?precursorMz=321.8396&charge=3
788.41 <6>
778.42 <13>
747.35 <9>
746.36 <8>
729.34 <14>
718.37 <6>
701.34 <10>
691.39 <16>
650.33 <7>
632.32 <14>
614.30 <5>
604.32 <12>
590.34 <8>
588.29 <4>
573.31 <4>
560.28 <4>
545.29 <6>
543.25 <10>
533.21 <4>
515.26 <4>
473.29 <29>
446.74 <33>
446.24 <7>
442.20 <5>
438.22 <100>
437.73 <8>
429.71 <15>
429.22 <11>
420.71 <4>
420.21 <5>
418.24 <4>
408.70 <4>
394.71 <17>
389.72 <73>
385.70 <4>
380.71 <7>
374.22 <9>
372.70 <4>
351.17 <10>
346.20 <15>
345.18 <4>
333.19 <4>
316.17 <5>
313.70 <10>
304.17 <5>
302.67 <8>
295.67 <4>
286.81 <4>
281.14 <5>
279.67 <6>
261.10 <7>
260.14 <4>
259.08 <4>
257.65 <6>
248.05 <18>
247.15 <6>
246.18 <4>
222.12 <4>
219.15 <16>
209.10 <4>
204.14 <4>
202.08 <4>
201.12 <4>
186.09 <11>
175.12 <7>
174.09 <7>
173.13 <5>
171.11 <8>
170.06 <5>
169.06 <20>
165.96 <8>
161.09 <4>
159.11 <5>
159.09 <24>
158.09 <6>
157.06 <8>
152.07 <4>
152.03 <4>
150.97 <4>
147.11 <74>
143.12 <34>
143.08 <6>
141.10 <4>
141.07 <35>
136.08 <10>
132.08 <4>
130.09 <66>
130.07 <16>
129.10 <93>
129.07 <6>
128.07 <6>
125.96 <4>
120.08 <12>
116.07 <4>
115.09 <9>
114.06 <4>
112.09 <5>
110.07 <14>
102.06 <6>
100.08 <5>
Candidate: ANSTRTWK, probability 0.99
PTMs: none | Molecular formula: C41H66N14O13 | Bond coverage: 6 of 7 | Organism: Homo sapiens | Observed mass: 962.497 Da | Order not fixed by the main ion series: R5-T6
Annotated peaks: 438.22 = y(7)-NH3++, 129.10 = y(1)-H2O, 147.11 = y(1), 389.72 = y(6)++, 130.09 = y(1)-NH3, 446.74 = y(7)++, 159.09 = immonium W, 169.06 = b(2)-NH3, 691.39 = y(5), 346.20 = y(5)++, 778.42 = y(6), 186.09 = b(2), 590.34 = y(4), 437.73 = y(7)-H2O++, 446.24 = internal STRT, 174.09 = internal NS-CO, 380.71 = y(6)-H2O++, 545.29 = internal TRTW, 158.09 = a(2), 112.09 = immonium R-NH3, 316.17 = b(6)++, 202.08 = internal NS, 333.19 = y(2), 295.67 = y(4)++, 573.31 = y(4)-NH3

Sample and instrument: The sample is from Homo sapiens. Experimental condition: material: colorectal tissue, microdissected cells (FFPE); clinical group: cancer. Enzymatic digestion was performed using trypsin. The method of fragmentation was HCD.